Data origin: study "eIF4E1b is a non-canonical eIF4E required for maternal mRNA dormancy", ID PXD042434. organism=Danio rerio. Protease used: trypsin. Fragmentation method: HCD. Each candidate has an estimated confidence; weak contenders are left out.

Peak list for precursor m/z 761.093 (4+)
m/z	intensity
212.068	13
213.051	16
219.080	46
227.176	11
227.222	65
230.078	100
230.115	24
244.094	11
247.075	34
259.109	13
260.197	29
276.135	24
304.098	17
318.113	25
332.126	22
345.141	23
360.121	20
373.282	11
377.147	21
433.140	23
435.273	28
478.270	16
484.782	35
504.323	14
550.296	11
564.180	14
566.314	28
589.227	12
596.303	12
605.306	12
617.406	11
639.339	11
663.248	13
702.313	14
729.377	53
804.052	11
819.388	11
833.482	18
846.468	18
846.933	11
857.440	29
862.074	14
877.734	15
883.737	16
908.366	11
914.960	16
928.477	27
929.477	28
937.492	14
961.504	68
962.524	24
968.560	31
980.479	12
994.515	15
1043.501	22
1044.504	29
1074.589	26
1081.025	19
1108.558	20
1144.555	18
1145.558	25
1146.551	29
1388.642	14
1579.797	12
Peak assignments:
| m/z | ion |
|---|---|
| 260.197 | y2 +LK |
| 478.270 | y4 +SM |
| 833.482 | y7 +EIL |
| 962.524 | y8 +E |
| 550.296 | y9^2 +H |
| 914.960 | y15^2 |
| 980.479 | y16^2 +M |
| 230.078 | b2 +DN |
| 377.147 | b3 +F |
| 212.068 | b2-18 |
| 213.051 | b2-17 |
| 360.121 | b3-17 |
| 332.126 | int(EAM) |
Putative IDs: {"DNFQETM[Oxidation]EAMHIMSFNHEEILSMLK": "fair, 75%", "DNFQETMEAM[Oxidation]HIMSFNHEEILSMLK": "speculative, 15%", "other": "speculative, 10%"}
Positional isomers that this scan does not fully resolve.
Source protein: Myosin-10 isoform X1 (myh10, A0A8M3BA62)
Position in protein: 343-367
Taxon: Danio rerio
Measured neutral mass: 3040.343 Da
Further peaks fit a co-eluting peptide: DMGEMVTQDQTDAQYMFLR, charge 3, m/z 760.33; its peaks: b2 247.075, b3 304.098, b4 433.140, y3 435.273, b5 564.180, y4 566.314, b6 663.248, y5 729.377, y6 857.440, y7 928.477, y8 1043.501, y9 1144.555